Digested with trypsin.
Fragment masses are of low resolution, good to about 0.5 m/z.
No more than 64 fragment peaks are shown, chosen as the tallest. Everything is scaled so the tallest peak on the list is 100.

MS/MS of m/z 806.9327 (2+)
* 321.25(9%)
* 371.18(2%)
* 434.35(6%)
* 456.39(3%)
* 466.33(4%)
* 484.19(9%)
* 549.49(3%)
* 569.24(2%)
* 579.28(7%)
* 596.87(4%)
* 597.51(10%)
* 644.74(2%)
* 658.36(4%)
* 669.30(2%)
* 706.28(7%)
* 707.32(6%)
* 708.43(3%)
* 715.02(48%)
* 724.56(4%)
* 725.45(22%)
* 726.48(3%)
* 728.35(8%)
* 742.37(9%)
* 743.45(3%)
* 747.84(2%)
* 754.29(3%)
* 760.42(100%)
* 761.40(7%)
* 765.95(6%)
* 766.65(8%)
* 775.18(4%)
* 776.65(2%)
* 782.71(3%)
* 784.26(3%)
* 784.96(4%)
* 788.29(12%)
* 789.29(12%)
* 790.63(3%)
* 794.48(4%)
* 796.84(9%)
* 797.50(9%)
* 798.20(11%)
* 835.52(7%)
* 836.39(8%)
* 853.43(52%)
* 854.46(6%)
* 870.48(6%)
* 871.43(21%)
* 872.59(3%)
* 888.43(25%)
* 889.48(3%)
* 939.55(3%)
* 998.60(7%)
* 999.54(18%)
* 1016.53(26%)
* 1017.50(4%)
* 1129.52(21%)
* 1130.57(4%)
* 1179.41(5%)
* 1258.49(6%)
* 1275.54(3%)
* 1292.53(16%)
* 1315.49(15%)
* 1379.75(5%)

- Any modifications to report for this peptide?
  No, none.

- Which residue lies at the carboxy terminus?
  Lysine [K].

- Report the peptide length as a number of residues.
  Peptide length = 15 residues.

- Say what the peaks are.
  - y3+, 321.25
- y4+, 434.35
- y7+, 760.42
- y8+, 888.43
- y9+, 1016.53
- y10+, 1129.52
- y11+, 1258.49
- y12+, 1315.49
- y12++, 658.36
- y13++, 715.02
- b5+, 484.19
- b6+, 597.51
- b7+, 725.45
- b8+, 853.43
- b11+, 1179.41
- b12+, 1292.53
- b13+, 1379.75
- y7-H2O+, 742.37
- y8-H2O+, 870.48
- y8-NH3+, 871.43
- y9-H2O+, 998.60
- y9-NH3+, 999.54
- b5-H2O+, 466.33
- b6-H2O+, 579.28
- b8-H2O+, 835.52
- b8-NH3+, 836.39
- b12-NH3+, 1275.54
- a5+, 456.39
- a6+, 569.24
- precursor-H2O++, 798.20
- b7+ 13C, 726.48
- y7+ 13C, 761.40
- b8+ 13C, 854.46
- y8-NH3+ 13C, 872.59
- y8+ 13C, 889.48
- y9+ 13C, 1017.50
- y10+ 13C, 1130.57

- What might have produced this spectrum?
  LAIGEIQQPNDLSSK
Estimated confidence: 99%